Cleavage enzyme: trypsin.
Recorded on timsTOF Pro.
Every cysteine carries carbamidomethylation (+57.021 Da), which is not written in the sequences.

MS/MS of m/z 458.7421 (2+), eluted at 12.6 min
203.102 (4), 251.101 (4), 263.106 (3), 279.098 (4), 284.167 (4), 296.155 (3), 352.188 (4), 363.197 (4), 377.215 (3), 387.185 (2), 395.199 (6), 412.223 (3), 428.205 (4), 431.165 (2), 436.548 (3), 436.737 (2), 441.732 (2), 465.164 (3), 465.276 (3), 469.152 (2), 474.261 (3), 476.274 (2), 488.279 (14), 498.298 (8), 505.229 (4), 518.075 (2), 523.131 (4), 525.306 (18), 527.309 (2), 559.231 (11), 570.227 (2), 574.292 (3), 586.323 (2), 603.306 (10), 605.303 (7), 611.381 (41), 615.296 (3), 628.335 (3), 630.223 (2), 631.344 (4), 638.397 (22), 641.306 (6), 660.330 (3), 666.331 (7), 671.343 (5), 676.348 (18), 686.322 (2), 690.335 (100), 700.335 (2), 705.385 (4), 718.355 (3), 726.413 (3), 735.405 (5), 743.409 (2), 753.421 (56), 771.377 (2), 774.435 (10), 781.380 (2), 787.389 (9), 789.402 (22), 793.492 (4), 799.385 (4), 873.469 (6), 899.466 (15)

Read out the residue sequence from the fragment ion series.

Taking the precursor at m/z 458.7421 with its charge of 2+, we get a neutral mass of 915.470 Da.

y ions read from the C-terminal end; the starting point is water plus a proton (19.018):
y2 284.167: +265.149 = a gap that may be H + K (this step gives no order)
y3 412.223: +128.056 = Q
y4 525.306: +113.083 = L/I
y5 638.397: +113.091 = L/I
y6 753.421: +115.024 = D
Going from the last y ion to the whole peptide (MH+): 163.06 = Y

That gives YDLLQ<gap 265.149>; these steps do not settle the rest. Each L may be isoleucine.

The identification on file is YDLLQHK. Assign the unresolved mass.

The gap of 265.149 is HK, calculated 265.154.
Total: 915.481 Da calculated, 915.470 Da from the precursor.

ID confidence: 0.98
Annotated peaks:
251.101 → a2
279.098 → b2
284.167 → y2
377.215 → y6++
395.199 → y3-NH3
412.223 → y3
525.306 → y4
638.397 → y5
735.405 → y6-H2O
753.421 → y6